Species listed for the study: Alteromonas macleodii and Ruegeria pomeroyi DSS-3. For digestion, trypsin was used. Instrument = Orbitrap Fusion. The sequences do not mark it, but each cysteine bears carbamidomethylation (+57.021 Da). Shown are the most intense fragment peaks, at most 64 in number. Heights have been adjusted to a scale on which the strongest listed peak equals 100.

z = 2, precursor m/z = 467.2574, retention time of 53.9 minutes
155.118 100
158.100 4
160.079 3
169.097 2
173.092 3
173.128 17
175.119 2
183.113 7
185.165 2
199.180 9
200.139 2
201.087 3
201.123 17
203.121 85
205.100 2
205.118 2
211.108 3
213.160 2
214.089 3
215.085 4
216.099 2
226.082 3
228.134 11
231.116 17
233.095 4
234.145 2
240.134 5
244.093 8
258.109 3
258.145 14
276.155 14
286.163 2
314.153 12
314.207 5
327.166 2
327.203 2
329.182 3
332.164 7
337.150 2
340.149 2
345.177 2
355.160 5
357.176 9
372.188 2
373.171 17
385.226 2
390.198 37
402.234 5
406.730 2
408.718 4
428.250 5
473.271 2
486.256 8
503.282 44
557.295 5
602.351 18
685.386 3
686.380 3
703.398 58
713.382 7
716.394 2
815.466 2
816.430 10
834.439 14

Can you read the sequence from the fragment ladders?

Converting the precursor at m/z 467.2574 (2+) to neutral mass gives 932.500 Da.

y ladder from the C-terminus, baseline water + proton = 19.018:
y2 276.155: +257.137 = a mass that would fit E + K, or R + T
y3 390.198: +114.043 = N
y4 503.282: +113.084 = L/I
y5 602.351: +99.069 = V
y6 703.398: +101.047 = T
y7 834.439: +131.041 = M
From the final y ion to the full peptide (MH+): 99.07 = V

Starting from a proton (1.007), the b series reads from the N-terminus:
b2 231.116: +230.109 = a mass that would fit E + T, or M + V
b3 332.164: +101.048 = T

Sequence with mass gaps: VMTVLN<257.137>. L = Leu or Ile.

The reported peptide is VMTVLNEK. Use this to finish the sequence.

- EK: calculated 257.138, observed 257.137
The peptide's calculated mass is 932.500 Da.

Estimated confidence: confident
Ions assigned:
m/z 203.12: a2
m/z 703.40: y6
m/z 503.28: y4
m/z 390.20: y3
m/z 602.35: y5
m/z 373.17: y3-NH3
m/z 201.12: TV internal
m/z 173.13: TV-CO internal
m/z 231.12: b2
m/z 834.44: y7
m/z 276.16: y2
m/z 258.15: y2-H2O
m/z 314.15: b3-H2O
m/z 228.13: LN internal
m/z 816.43: y7-H2O
m/z 357.18: LNE internal
m/z 244.09: NE internal
m/z 486.26: y4-NH3
m/z 332.16: b3
m/z 183.11: TV-H2O internal
m/z 314.21: TVL internal
m/z 428.25: TVLN internal
m/z 408.72: y7-H2O++
m/z 215.09: MT-H2O internal
m/z 233.10: MT internal
m/z 226.08: NE-H2O internal
m/z 685.39: y6-H2O
m/z 216.10: NE-CO internal
m/z 327.20: VLN internal
m/z 205.10: MT-CO internal
m/z 213.16: VL internal
m/z 372.19: y3-H2O
m/z 185.17: VL-CO internal
m/z 200.14: LN-CO internal